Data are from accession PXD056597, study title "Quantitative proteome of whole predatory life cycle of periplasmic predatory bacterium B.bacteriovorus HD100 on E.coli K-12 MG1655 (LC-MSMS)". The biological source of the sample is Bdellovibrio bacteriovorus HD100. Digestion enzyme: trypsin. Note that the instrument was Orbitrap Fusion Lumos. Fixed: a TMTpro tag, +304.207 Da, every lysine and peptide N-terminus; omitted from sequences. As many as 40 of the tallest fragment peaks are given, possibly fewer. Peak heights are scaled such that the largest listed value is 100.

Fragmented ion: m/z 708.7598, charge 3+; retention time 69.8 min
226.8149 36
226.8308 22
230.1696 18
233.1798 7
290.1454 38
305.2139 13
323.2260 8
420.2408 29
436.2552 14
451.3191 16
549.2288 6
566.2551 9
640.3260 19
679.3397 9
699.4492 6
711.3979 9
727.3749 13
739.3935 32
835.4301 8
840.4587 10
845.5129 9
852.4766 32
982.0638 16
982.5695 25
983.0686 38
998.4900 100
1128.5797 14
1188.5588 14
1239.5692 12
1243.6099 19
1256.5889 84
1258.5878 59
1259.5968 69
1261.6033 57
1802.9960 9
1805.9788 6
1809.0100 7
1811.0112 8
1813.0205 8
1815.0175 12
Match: MSGFLGSTVGKK
Conf.: 90%
Error: -0.9 ppm
Explained intensity: 8%
Cleavages seen: 4 of 11
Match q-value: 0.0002
Protein's organism: Bdellovibrio bacteriovorus
Stretches of unproven order: S2-F4, G6-K11
What each peak is:
451.3191,y1
699.4492,y8 2+
436.2552,b1
727.3749,b4
840.4587,b5
305.2139,intact tag
Likely also present: DYGVLFEDR/2 at m/z 709.37, with y2 290.1454, y4 566.2551, b3 640.3260, y5 679.3397, b4 739.3935, y7 835.4301, b5 852.4766, y8 998.4900, b7 1128.5797, b8 1243.6099